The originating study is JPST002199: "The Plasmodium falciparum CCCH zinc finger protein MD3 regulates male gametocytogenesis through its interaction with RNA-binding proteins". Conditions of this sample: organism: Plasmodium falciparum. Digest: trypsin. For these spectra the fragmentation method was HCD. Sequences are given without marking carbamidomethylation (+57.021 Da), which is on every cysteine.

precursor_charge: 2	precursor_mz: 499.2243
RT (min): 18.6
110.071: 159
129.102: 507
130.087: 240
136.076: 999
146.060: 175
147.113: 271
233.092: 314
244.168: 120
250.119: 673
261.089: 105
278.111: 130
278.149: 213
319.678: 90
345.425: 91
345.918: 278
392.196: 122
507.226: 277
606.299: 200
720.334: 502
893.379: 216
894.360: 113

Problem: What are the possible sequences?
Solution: NYNVDNMK
P(correct): 99%

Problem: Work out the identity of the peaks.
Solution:
* 129.102 = y1-18
* 130.087 = y1-17
* 136.076 = Imm-Y
* 147.113 = y1
* 250.119 = a2
* 261.089 = b2-17
* 278.111 = b2
* 278.149 = y2
* 392.196 = y3
* 507.226 = y4
* 606.299 = y5
* 720.334 = y6

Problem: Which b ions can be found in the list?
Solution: b2.

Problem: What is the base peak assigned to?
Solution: The signal at m/z 136.076 corresponds to Imm-Y, namely the immonium ion of tyrosine.